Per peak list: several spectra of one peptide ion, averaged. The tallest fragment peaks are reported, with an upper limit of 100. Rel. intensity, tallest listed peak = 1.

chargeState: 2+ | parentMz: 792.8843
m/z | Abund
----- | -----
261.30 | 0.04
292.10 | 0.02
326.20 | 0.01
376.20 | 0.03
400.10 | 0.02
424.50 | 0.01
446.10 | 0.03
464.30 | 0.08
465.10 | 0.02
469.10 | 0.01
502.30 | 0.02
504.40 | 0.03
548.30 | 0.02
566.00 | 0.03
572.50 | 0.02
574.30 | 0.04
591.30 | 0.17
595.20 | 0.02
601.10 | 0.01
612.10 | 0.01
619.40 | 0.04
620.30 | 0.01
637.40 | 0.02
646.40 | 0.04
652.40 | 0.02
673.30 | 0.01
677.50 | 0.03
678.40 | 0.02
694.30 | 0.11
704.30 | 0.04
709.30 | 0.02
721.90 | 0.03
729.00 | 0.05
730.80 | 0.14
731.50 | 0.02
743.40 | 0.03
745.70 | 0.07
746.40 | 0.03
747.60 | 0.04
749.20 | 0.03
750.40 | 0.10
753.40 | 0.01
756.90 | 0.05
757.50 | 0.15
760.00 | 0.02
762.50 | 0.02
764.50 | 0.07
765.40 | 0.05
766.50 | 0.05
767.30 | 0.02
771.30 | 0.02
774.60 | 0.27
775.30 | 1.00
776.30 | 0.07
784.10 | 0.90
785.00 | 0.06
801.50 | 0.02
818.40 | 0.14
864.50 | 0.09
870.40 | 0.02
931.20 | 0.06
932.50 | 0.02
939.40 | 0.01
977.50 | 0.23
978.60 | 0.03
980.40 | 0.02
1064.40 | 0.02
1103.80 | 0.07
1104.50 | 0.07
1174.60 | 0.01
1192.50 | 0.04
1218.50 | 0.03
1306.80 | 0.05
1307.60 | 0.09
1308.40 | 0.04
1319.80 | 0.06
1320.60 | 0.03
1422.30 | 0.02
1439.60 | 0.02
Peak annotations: {"y2": 261.30, "y3": 376.20, "y4": 504.40, "y5": 591.30, "y6": 704.30, "y7": 818.40, "y11": 1218.50, "y12": 1319.80, "y13++": 729.00, "y5-NH3": 574.30, "b4-H2O": 464.30, "b6-NH3": 637.40, "b7-NH3": 750.40, "b8-NH3": 864.50, "b9-NH3": 977.50, "b10-NH3": 1064.40, "b11-NH3": 1192.50, "b12-NH3": 1307.60, "precursor-H2O++": 784.10, "b9-NH3 M+1": 978.60, "b12-NH3 M+1": 1308.40}
Sequence: QHTDTALNISQDNK, probability 99%
PTMs: none | Chemical formula: C64H105N21O26 | Monoisotopic mass: 1583.7540 Da | Matched intensity: 41% | Cleavages seen: 9 of 13 | From protein: RNA polymerase II degradation factor 1 (def1, O43024) | Protein positions: 22-35 | Taxon: Schizosaccharomyces pombe

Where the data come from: The sample material stems from Schizosaccharomyces pombe. Ions fragmented via CID. Fragment masses are of low resolution, good to about 0.5 m/z.